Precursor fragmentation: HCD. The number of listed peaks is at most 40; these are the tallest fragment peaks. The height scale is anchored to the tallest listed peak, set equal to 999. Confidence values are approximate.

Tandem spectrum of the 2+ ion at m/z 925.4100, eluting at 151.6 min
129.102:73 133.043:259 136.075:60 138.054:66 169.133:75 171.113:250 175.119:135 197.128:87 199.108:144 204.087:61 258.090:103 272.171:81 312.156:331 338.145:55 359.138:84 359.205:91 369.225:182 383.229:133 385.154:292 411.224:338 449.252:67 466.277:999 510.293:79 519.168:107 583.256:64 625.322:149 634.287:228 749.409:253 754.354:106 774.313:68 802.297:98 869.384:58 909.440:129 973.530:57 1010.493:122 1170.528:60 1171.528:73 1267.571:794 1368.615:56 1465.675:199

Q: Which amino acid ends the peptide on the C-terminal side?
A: R, that is, arginine.

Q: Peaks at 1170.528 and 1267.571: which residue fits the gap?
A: Peak-to-peak difference 97.043; matches proline (P), residue mass 97.053.

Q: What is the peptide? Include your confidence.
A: [Gln->pyro-Glu]-QLC[Carbamidomethyl]PTPC[Carbamidomethyl]TC[Carbamidomethyl]PWPPPR (confident, 99%)

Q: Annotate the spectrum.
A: 466.277 y4, 1267.571 y10, 385.154 b3, 133.043 imm. C(cam), 749.409 y6, 171.113 internal PT-28, 634.287 y10(2+), 1465.675 y12, 369.225 y3, 199.108 internal PT, 175.119 y1, 909.440 y7, 1010.493 y8, 519.168 internal PC[Carbamidomethyl]TC[Carbamidomethyl], 258.090 internal C[Carbamidomethyl]P, 802.297 internal PC[Carbamidomethyl]TC[Carbamidomethyl]PW, 197.128 a2, 359.138 internal C[Carbamidomethyl]PT, 272.171 y2, 1171.528 y9+i, 449.252 y4-17, 583.256 b5, 1170.528 y9, 1368.615 y11

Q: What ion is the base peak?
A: The signal at m/z 466.277 corresponds to y4, namely the last 4 residues (PPPR), charge 1+.

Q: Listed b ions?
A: b3 and b5.